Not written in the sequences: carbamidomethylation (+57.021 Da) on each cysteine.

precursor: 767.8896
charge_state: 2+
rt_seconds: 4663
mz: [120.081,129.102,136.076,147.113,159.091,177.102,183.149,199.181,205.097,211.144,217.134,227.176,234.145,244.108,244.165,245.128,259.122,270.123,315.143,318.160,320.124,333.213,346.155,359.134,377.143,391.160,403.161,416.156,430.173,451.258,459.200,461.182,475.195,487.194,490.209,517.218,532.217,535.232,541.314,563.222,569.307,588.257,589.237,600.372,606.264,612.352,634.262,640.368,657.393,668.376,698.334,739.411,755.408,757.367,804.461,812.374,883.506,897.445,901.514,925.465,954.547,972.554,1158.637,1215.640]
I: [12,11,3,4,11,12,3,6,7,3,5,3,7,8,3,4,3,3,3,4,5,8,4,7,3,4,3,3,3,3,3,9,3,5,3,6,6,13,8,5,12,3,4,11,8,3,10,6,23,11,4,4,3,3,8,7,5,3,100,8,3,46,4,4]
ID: GFDGWAPFGPGIVSK (near certain)
Mods: none; Error: +2.0 ppm; Intensity explained: 72%; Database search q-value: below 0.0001; From protein: Fumarylacetoacetase-like C-terminal domain-containing protein (SMACR_08050, A0A8S8ZQC6); Protein positions: 179-193; Order not fixed by the main ion series: G1-F2, P10-I12
Labelled peaks: 120.081: immonium F, 129.102: y1-18, 147.113: y1, 159.091: immonium W, 177.102: a2, 205.097: b2, 217.134: int(PF-28), 234.145: y2, 244.108: int(GW), 245.128: int(PF), 315.143: int(GWA), 320.124: b3, 333.213: y3, 359.134: b4-18, 377.143: b4, 430.173: int(DGWA), 451.258: y9^2, 535.232: a5, 563.222: b5, 569.307: int(PFGPGI), 600.372: y6, 606.264: a6, 634.262: b6, 640.368: y7-17, 657.393: y7, 804.461: y8, 883.506: y9-18, 901.514: y9, 954.547: y10-18, 972.554: y10, 1158.637: y11

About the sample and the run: Biological source: Sordaria macrospora. The proteins were cleaved with trypsin.